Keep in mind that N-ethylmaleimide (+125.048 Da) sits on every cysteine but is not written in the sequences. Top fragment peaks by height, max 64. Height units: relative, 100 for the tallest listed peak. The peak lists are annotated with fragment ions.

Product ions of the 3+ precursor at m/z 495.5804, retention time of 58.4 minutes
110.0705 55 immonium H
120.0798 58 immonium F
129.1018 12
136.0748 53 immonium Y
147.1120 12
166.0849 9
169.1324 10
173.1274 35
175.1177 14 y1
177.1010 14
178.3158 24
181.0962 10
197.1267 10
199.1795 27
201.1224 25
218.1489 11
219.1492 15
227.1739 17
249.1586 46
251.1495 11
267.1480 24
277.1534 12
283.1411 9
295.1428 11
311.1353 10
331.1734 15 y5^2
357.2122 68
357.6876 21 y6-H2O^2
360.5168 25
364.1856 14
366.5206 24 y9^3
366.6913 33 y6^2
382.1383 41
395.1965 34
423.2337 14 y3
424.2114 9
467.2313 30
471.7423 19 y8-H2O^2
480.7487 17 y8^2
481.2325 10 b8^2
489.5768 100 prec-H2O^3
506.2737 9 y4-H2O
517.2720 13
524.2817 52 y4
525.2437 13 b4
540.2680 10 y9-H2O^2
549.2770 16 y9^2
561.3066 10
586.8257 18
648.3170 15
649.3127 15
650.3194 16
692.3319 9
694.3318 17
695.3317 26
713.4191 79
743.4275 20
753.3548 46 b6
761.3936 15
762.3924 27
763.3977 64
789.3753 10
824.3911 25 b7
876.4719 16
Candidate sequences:
1) (pyro)-QYLHLDAHTTFR (very high)
Molecular formula: C68H97N19O19 | Monoisotopic mass: 1483.7208 Da | Matched intensity: 39% | Cleavages seen: 7 of 11 | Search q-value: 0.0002 | Neutral mass: 1483.719 Da

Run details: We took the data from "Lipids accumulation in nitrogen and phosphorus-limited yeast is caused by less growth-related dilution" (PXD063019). Organisms in this study: Yarrowia lipolytica and Rhodotorula toruloides. Sample details: strain: IFO0880; material: cells; method: label-free data-dependent acquisition, Orbitrap Fusion Lumos. Enzyme used for proteolysis: trypsin. Method used for fragmentation: HCD.